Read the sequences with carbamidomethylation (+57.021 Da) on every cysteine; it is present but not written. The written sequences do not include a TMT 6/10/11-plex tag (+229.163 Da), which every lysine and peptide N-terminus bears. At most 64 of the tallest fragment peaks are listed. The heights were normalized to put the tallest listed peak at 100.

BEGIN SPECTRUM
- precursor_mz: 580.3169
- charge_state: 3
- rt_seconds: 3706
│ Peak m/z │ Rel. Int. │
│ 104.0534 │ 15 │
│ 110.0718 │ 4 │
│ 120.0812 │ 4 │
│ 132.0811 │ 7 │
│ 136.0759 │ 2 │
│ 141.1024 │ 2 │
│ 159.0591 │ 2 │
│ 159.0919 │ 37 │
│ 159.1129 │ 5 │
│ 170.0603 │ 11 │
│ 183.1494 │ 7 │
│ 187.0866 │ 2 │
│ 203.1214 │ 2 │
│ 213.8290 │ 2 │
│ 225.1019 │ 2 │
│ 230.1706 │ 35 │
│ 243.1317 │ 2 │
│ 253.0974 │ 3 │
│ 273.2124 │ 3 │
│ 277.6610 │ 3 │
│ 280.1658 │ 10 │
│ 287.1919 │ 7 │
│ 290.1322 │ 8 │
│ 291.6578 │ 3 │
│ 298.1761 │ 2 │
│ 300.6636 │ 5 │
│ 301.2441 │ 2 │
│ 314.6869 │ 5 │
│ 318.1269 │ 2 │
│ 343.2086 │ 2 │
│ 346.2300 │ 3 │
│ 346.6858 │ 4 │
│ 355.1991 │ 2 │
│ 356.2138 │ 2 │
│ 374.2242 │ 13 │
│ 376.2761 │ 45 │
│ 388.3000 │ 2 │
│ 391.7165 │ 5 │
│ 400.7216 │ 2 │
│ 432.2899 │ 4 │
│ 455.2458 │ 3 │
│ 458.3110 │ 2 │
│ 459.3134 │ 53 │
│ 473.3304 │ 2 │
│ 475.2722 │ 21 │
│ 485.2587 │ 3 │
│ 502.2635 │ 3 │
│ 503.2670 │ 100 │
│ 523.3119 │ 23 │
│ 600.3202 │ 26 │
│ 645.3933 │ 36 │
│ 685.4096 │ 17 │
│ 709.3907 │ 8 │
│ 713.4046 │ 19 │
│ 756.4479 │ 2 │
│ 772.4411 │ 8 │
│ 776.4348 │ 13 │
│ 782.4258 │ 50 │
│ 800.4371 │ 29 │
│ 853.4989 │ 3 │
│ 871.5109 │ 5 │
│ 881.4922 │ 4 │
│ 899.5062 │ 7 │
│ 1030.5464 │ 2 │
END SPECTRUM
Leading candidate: GSEPISVMWM[+15.9949]K, very strong
Formula: C72[13C]8H129N15[15N]2O21S2
Calculated mass: 1737.9199 Da
Share of listed intensity explained: 85%
Backbone bonds with an ion: 10 of 10
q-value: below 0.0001
Protein match: Titin (Ttn, A2ASS6)
Observed mass: 1737.929 Da
Interpreted peaks: 503.2670 [b3]; 459.3134 [y2-CH4SO]; 782.4258 [b6-H2O]; 376.2761 [y1]; 159.0919 [imm. W]; 645.3933 [y3-CH4SO]; 230.1706 [whole tag]; 800.4371 [b6]; 600.3202 [b4]; 523.3119 [y2]; 475.2722 [a3]; 713.4046 [b5]; 685.4096 [a5]; 104.0534 [imm. M]; 776.4348 [y4-CH4SO]; 374.2242 [b2]; 280.1658 [internal PIS-H2O]; 772.4411 [a6]; 709.3907 [y3]; 290.1322 [internal MW-CO]; 287.1919 [b1]; 899.5062 [b7]; 871.5109 [a7]; 881.4922 [b7-H2O]; 346.6858 [y3-NH3²⁺]; 485.2587 [b3-H2O]; 346.2300 [a2]; 1030.5464 [b8]; 318.1269 [internal MW]; 356.2138 [b2-H2O]; 355.1991 [y3²⁺]; 298.1761 [internal PIS]

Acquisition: Source organism: Mus musculus. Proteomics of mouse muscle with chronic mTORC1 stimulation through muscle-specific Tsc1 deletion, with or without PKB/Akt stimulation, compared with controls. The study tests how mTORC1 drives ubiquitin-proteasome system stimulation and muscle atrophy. Recorded for this sample: material: skeletal muscle. Peptides were generated by digestion with trypsin. These spectra were measured on Q Exactive HF.